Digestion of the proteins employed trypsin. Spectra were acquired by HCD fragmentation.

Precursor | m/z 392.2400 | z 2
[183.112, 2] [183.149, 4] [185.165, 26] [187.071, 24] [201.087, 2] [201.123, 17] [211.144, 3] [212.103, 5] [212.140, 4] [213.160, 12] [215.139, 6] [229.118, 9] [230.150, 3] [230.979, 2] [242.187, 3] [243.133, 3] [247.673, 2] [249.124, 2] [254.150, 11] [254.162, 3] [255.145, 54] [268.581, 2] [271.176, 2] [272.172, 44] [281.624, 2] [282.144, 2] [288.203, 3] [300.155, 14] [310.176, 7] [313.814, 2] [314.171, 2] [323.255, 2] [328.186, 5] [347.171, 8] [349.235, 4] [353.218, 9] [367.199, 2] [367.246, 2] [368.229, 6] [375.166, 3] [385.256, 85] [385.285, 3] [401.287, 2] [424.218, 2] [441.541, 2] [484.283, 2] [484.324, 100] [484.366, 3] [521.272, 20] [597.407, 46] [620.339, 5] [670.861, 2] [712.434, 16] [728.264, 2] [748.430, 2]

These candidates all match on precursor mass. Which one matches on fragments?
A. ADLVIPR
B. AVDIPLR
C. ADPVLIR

The peptide is ADLVIPR (A). Matching b and y ions: 7 for A, 3 for B and 5 for C.

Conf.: 99%
Annotated peaks: y2 (272.172); y3 (385.256); y4 (484.324); y5 (597.407); y6 (712.434); b2 (187.071); b3 (300.155); y2-H2O (254.162); y2-NH3 (255.145); y3-H2O (367.246); y3-NH3 (368.229); b3-H2O (282.144); int. IP-CO (183.149); int. LV-CO (185.165); int. DL-CO (201.123); int. IP (211.144); int. LV (213.160); int. DL (229.118); int. DLV (328.186)
Likely co-fragmented peptide: IEAIKVPGGYK (3+, m/z 392.23): b2 (243.133); y2 (310.176); b3 (314.171); y3 (367.199); y4 (424.218); y5 (521.272); y6 (620.339); y7 (748.430)